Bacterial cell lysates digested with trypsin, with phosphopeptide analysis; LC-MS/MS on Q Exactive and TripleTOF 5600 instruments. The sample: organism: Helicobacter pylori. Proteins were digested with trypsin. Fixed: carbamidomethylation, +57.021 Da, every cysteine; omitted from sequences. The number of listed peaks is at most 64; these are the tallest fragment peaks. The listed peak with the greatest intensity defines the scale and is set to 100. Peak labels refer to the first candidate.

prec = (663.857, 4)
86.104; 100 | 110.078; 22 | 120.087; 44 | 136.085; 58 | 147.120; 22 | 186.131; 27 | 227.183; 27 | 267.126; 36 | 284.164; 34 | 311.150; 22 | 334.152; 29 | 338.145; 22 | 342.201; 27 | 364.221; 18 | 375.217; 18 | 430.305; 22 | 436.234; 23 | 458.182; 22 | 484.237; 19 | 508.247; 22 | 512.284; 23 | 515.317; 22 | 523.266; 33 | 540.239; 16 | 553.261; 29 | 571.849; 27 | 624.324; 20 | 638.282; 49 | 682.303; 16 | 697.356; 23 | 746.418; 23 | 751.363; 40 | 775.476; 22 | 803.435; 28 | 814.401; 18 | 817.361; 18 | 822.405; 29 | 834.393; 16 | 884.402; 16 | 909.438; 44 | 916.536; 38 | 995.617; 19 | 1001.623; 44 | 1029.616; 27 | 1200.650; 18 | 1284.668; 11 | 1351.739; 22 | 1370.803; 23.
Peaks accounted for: {"342.20": "int(LLD)", "436.23": "y(3)+", "515.32": "b(9)++", "523.27": "y(4)+", "571.85": "b(10)++", "638.28": "y(5)+", "751.36": "y(6)+", "822.41": "y(7)+", "909.44": "y(8)+", "916.54": "b(8)+", "1001.62": "a(9)+", "1029.62": "b(9)+", "1370.80": "b(12)+"}
Top hit: GIIHRPELILLDEPFSALDSFNR
ID confidence: probable
Modifications: none
Formula: C121H190N32O35
Matched intensity: 32%
Backbone bonds with an ion: 10 of 22
Neutral mass: 2651.399 Da